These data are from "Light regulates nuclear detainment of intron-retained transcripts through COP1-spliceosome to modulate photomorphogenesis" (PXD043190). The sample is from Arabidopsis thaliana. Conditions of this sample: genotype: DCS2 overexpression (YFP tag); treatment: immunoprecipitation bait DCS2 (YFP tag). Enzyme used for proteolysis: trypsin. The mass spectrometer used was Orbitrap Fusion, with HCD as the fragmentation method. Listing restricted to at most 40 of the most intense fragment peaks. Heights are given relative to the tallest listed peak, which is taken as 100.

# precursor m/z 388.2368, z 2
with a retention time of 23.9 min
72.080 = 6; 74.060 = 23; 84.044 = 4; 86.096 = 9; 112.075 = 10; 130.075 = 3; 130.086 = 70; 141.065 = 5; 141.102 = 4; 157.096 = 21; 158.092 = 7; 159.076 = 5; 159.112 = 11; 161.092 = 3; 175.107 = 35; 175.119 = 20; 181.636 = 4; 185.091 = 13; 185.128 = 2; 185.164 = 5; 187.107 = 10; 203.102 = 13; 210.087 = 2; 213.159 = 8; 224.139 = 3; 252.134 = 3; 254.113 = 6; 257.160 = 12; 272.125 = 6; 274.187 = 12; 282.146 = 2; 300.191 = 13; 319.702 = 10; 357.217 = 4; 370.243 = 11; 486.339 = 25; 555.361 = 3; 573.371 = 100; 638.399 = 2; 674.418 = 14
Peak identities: 72.080 V immonium | 74.060 a(1) | 86.096 L/I immonium | 158.092 y(1)-NH3 | 159.112 int SV-CO | 175.107 a(2) | 175.119 y(1) | 185.091 b(2)-H2O | 185.164 int VL-CO | 187.107 int SV | 203.102 b(2) | 213.159 int VL | 257.160 y(2)-NH3 | 272.125 b(3)-H2O | 274.187 y(2) | 300.191 int SVL | 370.243 y(3)-NH3 | 486.339 y(4) | 555.361 y(5)-H2O | 573.371 y(5) | 674.418 y(6)
Leading candidate: TTSVLVR (confident)
Calculated mass: 774.4600 Da
Mass error: -1.2 ppm
Explained intensity: 68%
Precursor neutral mass: 774.459 Da
Order taken from the database: V4-L5